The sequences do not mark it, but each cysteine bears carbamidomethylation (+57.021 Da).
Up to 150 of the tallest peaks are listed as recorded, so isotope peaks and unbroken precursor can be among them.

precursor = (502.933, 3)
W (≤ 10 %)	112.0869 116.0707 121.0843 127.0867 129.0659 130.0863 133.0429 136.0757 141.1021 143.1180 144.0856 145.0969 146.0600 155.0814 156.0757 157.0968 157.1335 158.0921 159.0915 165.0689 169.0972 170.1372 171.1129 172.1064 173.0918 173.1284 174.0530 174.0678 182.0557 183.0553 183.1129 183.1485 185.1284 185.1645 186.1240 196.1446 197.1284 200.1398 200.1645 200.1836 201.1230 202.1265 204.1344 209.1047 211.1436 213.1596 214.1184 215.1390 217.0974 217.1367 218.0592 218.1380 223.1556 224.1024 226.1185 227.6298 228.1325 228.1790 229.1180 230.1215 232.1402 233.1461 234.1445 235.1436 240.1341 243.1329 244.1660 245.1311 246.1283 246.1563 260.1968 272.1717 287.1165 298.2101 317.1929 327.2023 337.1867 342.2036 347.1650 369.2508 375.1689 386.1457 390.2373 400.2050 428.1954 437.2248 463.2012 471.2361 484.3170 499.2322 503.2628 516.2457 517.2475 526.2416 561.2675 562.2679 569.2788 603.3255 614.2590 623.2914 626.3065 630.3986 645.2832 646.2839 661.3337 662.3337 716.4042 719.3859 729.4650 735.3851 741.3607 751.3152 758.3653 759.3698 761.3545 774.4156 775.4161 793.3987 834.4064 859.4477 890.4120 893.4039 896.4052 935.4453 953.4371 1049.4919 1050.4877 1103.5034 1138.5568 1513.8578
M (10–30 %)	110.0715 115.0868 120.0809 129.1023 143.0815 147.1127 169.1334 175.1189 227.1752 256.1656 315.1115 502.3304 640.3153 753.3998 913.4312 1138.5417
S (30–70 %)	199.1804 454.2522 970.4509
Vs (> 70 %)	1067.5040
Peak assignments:
y1: 175.1189
y2: 246.1563
y3: 317.1929
y4: 454.2522
y4 2+: 227.6298
y5: 569.2788
y6: 640.3153
y7: 753.3998
y8: 913.4312
y9: 970.4509
y10: 1067.5040
y11: 1138.5417
b2: 227.1752
b3: 298.2101
b4: 369.2508
y1-NH3: 158.0921
y4-NH3: 437.2248
y6-NH3: 623.2914
y7-H2O: 735.3851
y8-NH3: 896.4052
y10-H2O: 1049.4919
a2: 199.1804
internal AA-CO: 115.0868
internal PG-CO: 127.0867
internal AP-CO: 141.1021
internal AA: 143.0815
internal PG: 155.0814
internal LA-CO: 157.1335
internal AP: 169.0972
internal LA: 185.1284
internal HA: 209.1047
internal AAA: 214.1184
internal GC: 218.0592
internal APG: 226.1185
internal AAP: 240.1341
internal LAA: 256.1656
internal PGC: 315.1115
internal LAAA: 327.2023
internal PGCL: 428.1954
internal PGCLA: 499.2322
internal PGCLAD: 614.2590
imm(H): 110.0715
imm(R-NH3): 112.0869
imm(C(cam)): 133.0429
internal AA 13C: 144.0856
a2 13C: 200.1836
b2 13C: 228.1790
y10-H2O 13C: 1050.4877
Proposed peptide: LLAAAPGCLADHAAR
ID confidence: very high, 99%
Not ruled out: none
Modifications: only the fixed ones | Monoisotopic mass: 1505.7773 Da | Explained intensity: 63% | Bonds covered: 13 of 14 | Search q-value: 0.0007 | Observed mass: 1505.777 Da | Cleavage: one end was not made by the enzyme

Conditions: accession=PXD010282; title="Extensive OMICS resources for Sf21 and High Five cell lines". Species in the dataset: Spodoptera frugiperda and Trichoplusia ni. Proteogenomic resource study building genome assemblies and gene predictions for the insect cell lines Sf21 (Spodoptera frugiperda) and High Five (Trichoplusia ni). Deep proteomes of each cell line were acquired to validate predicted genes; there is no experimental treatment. Recorded for this sample: strain: Sf21; material: cells; extract: tryptic peptides, high pH reversed-phase prefractionated; method: MaxQuant Andromeda peak list, HCD FTMS. Proteins were cut into peptides with trypsin. Charge deconvolution was applied to those fragments whose charge was readable.